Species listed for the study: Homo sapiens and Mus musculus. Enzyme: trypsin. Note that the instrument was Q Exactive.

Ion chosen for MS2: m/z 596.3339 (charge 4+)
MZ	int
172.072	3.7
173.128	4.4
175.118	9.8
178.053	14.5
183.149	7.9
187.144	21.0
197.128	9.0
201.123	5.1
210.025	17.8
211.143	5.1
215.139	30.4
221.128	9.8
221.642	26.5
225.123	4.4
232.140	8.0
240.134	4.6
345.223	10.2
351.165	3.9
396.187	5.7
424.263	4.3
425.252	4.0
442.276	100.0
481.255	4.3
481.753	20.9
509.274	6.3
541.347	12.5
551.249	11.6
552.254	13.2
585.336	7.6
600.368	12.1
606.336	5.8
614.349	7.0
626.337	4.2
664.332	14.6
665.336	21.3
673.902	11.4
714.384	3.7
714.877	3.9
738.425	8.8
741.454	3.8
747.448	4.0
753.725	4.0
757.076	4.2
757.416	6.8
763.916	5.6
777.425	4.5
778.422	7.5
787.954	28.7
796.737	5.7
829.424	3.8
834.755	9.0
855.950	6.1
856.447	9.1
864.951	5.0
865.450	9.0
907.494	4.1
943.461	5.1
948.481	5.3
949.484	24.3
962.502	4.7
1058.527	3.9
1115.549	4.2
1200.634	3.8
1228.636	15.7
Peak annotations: 175.118 = y1; 232.140 = y2; 345.223 = y3; 442.276 = y4; 221.642 = y4++; 541.347 = y5; 741.454 = y7; 757.076 = y21+++; 201.123 = b2; 585.336 = b5; 829.424 = b7; 1058.527 = b9; 1115.549 = b10; 1228.636 = b11; 714.384 = b13++; 763.916 = b14++; 864.951 = b16++; 424.263 = y4-H2O; 425.252 = y4-NH3; 855.950 = b16-H2O++; 856.447 = b16-NH3++; 962.502 = b18-NH3++; 173.128 = a2; 1200.634 = a11; 757.416 = y21+++ isotope; 865.450 = b16++ isotope
Sequence: ISVREPM[Oxidation]QTGIKAVDSLVPIGR - 99%
PTMs: oxidation on M7
Error: -1.5 ppm
Share of listed intensity explained: 42%
Backbone bonds with an ion: 16 of 21
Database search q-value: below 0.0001
Order not fixed by the main ion series: V3-E5, P6-M7, Q8-T9, K12-A13